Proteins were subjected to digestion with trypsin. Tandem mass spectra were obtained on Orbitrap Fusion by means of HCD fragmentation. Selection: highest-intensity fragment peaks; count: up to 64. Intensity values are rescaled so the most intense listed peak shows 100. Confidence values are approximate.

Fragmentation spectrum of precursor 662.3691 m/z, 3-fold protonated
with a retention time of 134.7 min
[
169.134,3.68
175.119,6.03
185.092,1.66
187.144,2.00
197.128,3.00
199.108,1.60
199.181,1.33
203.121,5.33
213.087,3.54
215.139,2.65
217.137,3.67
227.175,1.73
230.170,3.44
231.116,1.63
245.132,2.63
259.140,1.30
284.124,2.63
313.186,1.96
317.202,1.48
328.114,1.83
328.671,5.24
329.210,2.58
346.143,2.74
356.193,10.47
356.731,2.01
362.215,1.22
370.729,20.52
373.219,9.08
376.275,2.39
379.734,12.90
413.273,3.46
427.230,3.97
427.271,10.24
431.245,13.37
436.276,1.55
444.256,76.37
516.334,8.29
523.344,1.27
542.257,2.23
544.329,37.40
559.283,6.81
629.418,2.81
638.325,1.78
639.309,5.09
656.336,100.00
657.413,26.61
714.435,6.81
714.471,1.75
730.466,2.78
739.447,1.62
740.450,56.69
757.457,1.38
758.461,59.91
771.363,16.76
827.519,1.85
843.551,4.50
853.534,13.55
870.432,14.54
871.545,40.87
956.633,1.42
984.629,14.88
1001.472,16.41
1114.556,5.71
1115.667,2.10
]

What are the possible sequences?
[TMT6plex]-SNLLTLLMVDPDAPTR
Conf.: near certain, 99%
Alternative assignments: none

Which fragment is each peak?
175.12,y1+
185.09,internal DP-CO
187.14,internal LT-CO
197.13,internal LT-H2O
199.11,internal PT
199.18,internal LL-CO
203.12,internal MV-CO
213.09,internal DP
215.14,internal LT
217.14,internal LM-CO
227.18,internal LL
230.17,whole tag
231.12,internal MV
245.13,internal LM
259.14,y2-NH3+
284.12,internal PDA
317.20,b1+
328.11,internal DPD
328.67,y6++
346.14,internal MVD
356.19,y3-NH3+
373.22,y3+
427.23,y4-NH3+
431.25,b2+
444.26,y4+
516.33,a3+
542.26,y5-NH3+
544.33,b3+
559.28,y5+
629.42,a4+
638.33,y6-H2O+
639.31,y6-NH3+
656.34,y6+
657.41,b4+
730.47,a5+
740.45,b5-H2O+
758.46,b5+
771.36,y7+
843.55,a6+
853.53,b6-H2O+
870.43,y8+
871.55,b6+
956.63,a7+
984.63,b7+
1001.47,y9+
1114.56,y10+
1115.67,b8+

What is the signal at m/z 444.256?
The ion at m/z 444.256 is y4+, corresponding to the last 4 residues (APTR), charge 1+.